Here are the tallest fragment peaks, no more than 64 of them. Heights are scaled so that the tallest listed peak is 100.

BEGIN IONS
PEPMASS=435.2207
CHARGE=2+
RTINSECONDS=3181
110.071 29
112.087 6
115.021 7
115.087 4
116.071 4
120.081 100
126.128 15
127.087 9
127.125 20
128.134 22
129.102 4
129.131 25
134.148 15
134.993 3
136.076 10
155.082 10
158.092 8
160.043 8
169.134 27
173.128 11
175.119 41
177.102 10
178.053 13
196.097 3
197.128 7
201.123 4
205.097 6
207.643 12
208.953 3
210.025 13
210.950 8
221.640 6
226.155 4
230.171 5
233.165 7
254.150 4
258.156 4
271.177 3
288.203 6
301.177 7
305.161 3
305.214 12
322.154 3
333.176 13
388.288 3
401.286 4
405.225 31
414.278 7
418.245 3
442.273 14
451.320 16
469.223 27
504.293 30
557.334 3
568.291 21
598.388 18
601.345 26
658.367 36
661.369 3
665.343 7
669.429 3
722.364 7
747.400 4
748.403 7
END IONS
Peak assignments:
175.12,y1 +R
322.15,y2 +M(+15.99)
469.22,y3 +F
568.29,y4 +V
665.34,y5 +P
333.18,y5^2+
722.36,y6 +G
205.10,b2 +FG
158.09,y1-NH3
258.16,y2-CH4SO
405.23,y3-CH4SO
504.29,y4-CH4SO
601.35,y5-CH4SO
301.18,y5-CH4SO^2+
658.37,y6-CH4SO
177.10,a2
254.15,int. GPV
112.09,imm. R-NH3
120.08,imm. F
Peptide matches:
  FGPVFM(+15.99)R: near certain, 99%
Precursor error: +0.3 ppm; Intensity explained: 48%; Bond coverage: 6 of 6; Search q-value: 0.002; Protein match: Pentatricopeptide repeat-containing protein 2, mitochondrial (Ptcd2, Q8R3K3); Position in protein: 125-131; Residues whose order the peaks leave open: none

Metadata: Organisms in this study: Acyrthosiphon pisum and Mus musculus. Experimental condition: material: tissue membrane protein fraction (pooled TMT mix of six tissues); tmt channels: kidney, heart, brain, liver, brown adipose tissue, white adipose tissue (2 replicates each), tissue mixture; extract: SDC-ACE enriched de-palmitoylated peptides; method: TMTpro labelling, high pH RP fractionation, Orbitrap Exploris 480, HCD; fraction: high pH fraction 02. The digestion used trypsin. Fragmented by HCD.